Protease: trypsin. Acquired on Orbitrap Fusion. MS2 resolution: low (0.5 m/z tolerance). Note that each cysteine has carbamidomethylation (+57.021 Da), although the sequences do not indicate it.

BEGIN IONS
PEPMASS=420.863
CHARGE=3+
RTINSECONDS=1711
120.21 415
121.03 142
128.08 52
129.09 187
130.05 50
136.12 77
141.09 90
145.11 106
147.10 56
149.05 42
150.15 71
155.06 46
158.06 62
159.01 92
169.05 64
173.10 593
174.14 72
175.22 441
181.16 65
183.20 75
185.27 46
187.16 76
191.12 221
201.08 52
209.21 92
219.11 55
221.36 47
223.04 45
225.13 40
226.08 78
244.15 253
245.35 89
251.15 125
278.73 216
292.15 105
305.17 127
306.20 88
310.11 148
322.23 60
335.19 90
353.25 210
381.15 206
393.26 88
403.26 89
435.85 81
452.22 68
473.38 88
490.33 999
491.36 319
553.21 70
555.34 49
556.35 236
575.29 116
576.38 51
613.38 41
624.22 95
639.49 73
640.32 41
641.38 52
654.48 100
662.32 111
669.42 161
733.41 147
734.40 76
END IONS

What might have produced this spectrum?
1) FAGDHAGDPAFR - confident, 99%

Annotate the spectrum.
- y1+, 175.22
- y2+, 322.23
- y3+, 393.26
- y4+, 490.33
- y6+, 662.32
- y7+, 733.41
- y8++, 435.85
- b2+, 219.11
- y2-NH3+, 305.17
- y4-NH3+, 473.38
- a2+, 191.12
- imm(F), 120.21
- y4+ isotope, 491.36
- y7+ isotope, 734.40

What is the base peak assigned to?
Ion y4+ is the peak at m/z 490.33: the last 4 residues (PAFR), charge 1+.

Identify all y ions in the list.
y1, y2, y3, y4, y6, y7 and y8.

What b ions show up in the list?
b2.

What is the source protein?
D-isomer specific 2-hydroxyacid dehydrogenase, NAD-binding (MSMEG_3422, A0QXT8), residues 36 to 47.